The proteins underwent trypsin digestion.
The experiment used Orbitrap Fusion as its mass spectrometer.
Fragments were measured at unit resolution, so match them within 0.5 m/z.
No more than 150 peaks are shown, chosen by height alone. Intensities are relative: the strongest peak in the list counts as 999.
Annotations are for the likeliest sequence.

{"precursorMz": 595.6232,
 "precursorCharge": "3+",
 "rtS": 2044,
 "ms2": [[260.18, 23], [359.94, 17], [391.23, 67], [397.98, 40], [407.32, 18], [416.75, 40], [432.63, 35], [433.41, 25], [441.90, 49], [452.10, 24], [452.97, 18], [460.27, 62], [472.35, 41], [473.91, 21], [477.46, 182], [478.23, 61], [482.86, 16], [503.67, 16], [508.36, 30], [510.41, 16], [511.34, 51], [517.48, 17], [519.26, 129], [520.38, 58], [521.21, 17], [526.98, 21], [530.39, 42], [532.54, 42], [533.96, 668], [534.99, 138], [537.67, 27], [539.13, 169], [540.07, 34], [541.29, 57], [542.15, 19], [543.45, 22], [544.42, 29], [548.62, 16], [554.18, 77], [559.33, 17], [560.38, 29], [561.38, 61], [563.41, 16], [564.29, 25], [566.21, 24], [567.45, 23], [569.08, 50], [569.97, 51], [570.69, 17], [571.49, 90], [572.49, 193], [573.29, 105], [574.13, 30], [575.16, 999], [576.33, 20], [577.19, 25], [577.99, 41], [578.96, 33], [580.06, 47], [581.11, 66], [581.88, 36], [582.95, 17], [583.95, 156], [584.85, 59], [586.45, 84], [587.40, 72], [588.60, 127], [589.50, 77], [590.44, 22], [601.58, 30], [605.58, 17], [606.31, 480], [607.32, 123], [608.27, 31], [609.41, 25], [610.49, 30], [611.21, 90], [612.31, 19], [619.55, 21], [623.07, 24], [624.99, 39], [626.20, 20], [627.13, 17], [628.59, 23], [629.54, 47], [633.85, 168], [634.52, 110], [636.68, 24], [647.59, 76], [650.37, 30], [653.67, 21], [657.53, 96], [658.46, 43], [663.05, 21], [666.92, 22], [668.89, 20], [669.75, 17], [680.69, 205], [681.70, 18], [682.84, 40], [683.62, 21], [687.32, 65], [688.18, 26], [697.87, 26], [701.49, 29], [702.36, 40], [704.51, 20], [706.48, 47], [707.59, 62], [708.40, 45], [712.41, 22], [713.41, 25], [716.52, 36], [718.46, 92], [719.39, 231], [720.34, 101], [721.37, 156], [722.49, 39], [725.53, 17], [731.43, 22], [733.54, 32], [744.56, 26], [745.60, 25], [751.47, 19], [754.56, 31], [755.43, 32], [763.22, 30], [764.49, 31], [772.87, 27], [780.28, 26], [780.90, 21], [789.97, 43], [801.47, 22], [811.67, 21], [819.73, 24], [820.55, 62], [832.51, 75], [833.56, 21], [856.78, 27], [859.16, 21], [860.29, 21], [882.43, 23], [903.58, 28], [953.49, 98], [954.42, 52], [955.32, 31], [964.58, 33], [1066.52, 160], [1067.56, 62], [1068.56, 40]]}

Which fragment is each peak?
391.23 y3 +DEK, 519.26 y4 +Q, 606.31 y5 +S, 719.39 y6 +L, 832.51 y7 +I, 903.58 y8 +A, 650.37 b6, 882.43 b8 +TM, 953.49 b9 +A, 477.46 b9²⁺, 1066.52 b10 +I, 533.96 b10²⁺, 633.85 b12²⁺ +LS, 520.38 y4+i, 607.32 y5+i, 720.34 y6+i, 833.56 y7+i, 954.42 b9+i, 1067.56 b10+i

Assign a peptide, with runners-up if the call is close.
VC[+57.0215]AFTATMAILSQDEK
Confidence in the match: 0.99

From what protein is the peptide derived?
M18 family aminopeptidase (B2M23_19795, A0AAC9QXN0), residues 278 to 293; it is shared, with other genes numbering 1.

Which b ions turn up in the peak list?
b6, b8, b9, b10 and b12.

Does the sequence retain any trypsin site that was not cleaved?
None present.